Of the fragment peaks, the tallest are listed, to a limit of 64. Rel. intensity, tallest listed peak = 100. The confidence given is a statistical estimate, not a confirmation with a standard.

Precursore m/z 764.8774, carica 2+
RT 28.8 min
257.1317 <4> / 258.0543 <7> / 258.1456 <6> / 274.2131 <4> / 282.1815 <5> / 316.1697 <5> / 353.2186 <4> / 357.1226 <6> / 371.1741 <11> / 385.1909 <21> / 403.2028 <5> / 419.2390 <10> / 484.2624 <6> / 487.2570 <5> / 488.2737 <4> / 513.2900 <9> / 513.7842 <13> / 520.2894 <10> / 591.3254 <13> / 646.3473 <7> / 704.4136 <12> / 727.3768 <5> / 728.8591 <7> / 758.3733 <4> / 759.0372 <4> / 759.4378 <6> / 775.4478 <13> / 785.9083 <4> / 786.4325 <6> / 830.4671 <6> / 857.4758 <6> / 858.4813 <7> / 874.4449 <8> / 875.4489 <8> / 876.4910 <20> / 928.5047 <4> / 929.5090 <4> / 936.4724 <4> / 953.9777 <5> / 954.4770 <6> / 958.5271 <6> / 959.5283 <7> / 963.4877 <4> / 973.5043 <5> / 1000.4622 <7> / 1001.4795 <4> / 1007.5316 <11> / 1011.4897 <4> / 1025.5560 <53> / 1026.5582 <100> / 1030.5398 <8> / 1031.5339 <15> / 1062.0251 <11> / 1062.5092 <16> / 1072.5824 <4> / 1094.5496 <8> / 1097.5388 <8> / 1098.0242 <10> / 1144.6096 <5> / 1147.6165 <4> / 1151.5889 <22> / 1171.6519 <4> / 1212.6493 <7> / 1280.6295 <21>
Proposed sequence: TFEGSMTALATPFR
Est. probability: 0.99
Modifications: none; Molecular formula: C68H105N17O21S; Monoisotopic mass: 1527.7392 Da; Share of listed intensity explained: 23%; Bonds covered: 10 of 13; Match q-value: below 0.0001; Measured neutral mass: 1527.740 Da; Order not shown by the fragments: T1-F2, P12-R14
Peak identities:
257.1317 <4> unassigned / 258.0543 <7> unassigned / 258.1456 <6> unassigned / 274.2131 <4> unassigned / 282.1815 <5> unassigned / 316.1697 <5> unassigned / 353.2186 <4> unassigned / 357.1226 <6> unassigned / 371.1741 <11> unassigned / 385.1909 <21> unassigned / 403.2028 <5> unassigned / 419.2390 <10> y3 / 484.2624 <6> unassigned / 487.2570 <5> unassigned / 488.2737 <4> unassigned / 513.2900 <9> unassigned / 513.7842 <13> unassigned / 520.2894 <10> y4 / 591.3254 <13> y5 / 646.3473 <7> unassigned / 704.4136 <12> y6 / 727.3768 <5> unassigned / 728.8591 <7> unassigned / 758.3733 <4> unassigned / 759.0372 <4> unassigned / 759.4378 <6> unassigned / 775.4478 <13> y7 / 785.9083 <4> unassigned / 786.4325 <6> unassigned / 830.4671 <6> unassigned / 857.4758 <6> unassigned / 858.4813 <7> y8-H2O / 874.4449 <8> unassigned / 875.4489 <8> unassigned / 876.4910 <20> y8 / 928.5047 <4> unassigned / 929.5090 <4> unassigned / 936.4724 <4> unassigned / 953.9777 <5> unassigned / 954.4770 <6> unassigned / 958.5271 <6> unassigned / 959.5283 <7> unassigned / 963.4877 <4> unassigned / 973.5043 <5> unassigned / 1000.4622 <7> unassigned / 1001.4795 <4> unassigned / 1007.5316 <11> y9 / 1011.4897 <4> unassigned / 1025.5560 <53> unassigned / 1026.5582 <100> unassigned / 1030.5398 <8> unassigned / 1031.5339 <15> unassigned / 1062.0251 <11> unassigned / 1062.5092 <16> unassigned / 1072.5824 <4> unassigned / 1094.5496 <8> y10 / 1097.5388 <8> unassigned / 1098.0242 <10> unassigned / 1144.6096 <5> unassigned / 1147.6165 <4> unassigned / 1151.5889 <22> y11 / 1171.6519 <4> unassigned / 1212.6493 <7> unassigned / 1280.6295 <21> y12
Probably mixed in: AAREEGIFVGISTGAALSAVNQK [z=3] - y6 646.3473, b7 727.3768, y7 759.4378, b8 874.4449, y10 958.5271, b9 973.5043

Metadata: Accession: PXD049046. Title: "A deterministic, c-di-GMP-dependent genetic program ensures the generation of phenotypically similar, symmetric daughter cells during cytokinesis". Derived from Myxococcus xanthus. The study asks how the diguanylate cyclase DmxA is recruited to the cell division site in Myxococcus xanthus and how its cytokinesis-timed c-di-GMP burst yields phenotypically similar daughter cells. Proximity labelling with miniTurbo-tagged baits (DmxA, FtsK) versus an sfGFP-miniTurbo control was used in cephalexin-treated cells to find divisome partners. The sample: material: cells; treatment: biotin 100 µM and cephalexin 35 µg/ml; time: 4 h; medium: 1% CTT liquid medium; extract: streptavidin enrichment of biotinylated proteins, on-bead tryptic digest. The enzyme used for digestion was trypsin. These are HCD spectra acquired on Orbitrap Exploris 480.